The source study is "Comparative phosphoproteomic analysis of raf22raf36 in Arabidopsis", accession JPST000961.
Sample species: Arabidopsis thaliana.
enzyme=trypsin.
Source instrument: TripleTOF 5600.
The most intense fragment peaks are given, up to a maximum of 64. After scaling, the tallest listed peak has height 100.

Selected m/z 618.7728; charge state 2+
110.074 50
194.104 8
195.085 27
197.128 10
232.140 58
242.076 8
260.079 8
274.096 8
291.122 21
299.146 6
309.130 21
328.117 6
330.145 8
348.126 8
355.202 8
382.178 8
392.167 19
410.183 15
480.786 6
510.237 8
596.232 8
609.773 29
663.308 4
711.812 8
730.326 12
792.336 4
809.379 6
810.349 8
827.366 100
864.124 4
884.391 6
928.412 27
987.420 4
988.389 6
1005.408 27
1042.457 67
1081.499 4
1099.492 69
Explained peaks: 110.074 is immonium H, 195.085 is b(2), 232.140 is y(2), 291.122 is b(3)-18, 309.130 is b(3), 330.145 is y(3)-17, 392.167 is b(4)-18, 410.183 is b(4), 510.237 is y(4), 596.232 is int. PGYYD, 609.773 is precursor-18^2+, 730.326 is y(6), 810.349 is y(7)-17, 827.366 is y(7), 928.412 is y(8), 988.389 is b(9)-17, 1005.408 is b(9), 1042.457 is y(9), 1099.492 is y(10)
Possible peptides:
  HGNTPGYYDGR, probability 0.99
Mods: none | Molecular formula: C53H73N17O18 | Monoisotopic mass: 1235.5319 Da | Precursor mass error: -0.7 ppm | Explained intensity: 82% | Bond coverage: 7 of 10 | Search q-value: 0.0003 | Observed mass: 1235.531 Da | Cleavage: one end was not made by the enzyme | Residues the ladder does not order: G6-Y7, Y8-D9, G10-R11